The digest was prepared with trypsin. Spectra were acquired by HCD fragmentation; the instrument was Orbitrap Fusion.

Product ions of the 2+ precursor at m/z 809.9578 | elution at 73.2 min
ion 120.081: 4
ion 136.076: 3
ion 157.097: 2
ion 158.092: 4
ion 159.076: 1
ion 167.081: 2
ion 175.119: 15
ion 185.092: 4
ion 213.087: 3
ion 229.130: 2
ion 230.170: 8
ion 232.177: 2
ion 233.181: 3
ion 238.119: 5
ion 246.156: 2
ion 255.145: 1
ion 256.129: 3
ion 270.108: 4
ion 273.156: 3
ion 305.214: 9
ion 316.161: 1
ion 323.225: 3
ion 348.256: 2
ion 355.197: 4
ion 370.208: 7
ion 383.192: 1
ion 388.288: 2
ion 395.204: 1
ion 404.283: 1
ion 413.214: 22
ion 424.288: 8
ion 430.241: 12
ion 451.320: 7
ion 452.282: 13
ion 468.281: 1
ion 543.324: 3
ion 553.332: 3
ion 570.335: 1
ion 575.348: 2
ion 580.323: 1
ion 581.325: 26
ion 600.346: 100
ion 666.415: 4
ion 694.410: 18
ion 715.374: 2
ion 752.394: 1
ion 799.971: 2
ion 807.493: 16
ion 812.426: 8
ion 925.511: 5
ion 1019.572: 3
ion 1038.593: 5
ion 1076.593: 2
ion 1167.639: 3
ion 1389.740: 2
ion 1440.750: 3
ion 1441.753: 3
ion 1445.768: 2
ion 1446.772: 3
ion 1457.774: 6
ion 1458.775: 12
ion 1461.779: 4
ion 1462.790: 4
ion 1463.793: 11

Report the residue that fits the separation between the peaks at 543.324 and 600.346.
A gap of 57.022 fits glycine (G), residue mass 57.021.

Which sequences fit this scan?
(+304.21)-FEILPDGLPSAR
How sure: almost certain, 99%

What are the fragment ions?
175.119 y1; 246.156 y2; 430.241 y4; 543.324 y5; 600.346 y6; 715.374 y7; 812.426 y8; 925.511 y9; 1038.593 y10; 1167.639 y11; 452.282 b1; 581.325 b2; 694.410 b3; 807.493 b4; 1019.572 b6; 1076.593 b7; 158.092 y1-NH3; 229.130 y2-NH3; 316.161 y3-NH3; 413.214 y4-NH3; 424.288 a1; 553.332 a2; 666.415 a3; 157.097 internal PS-CO; 159.076 internal SA; 167.081 internal PS-H2O; 185.092 internal PS; 213.087 internal PD; 238.119 internal PSA-H2O; 256.129 internal PSA; 270.108 internal PDG; 355.197 internal GLPS; 383.192 internal LPDG; 120.081 immonium F; 305.214 intact tag

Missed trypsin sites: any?
None were missed.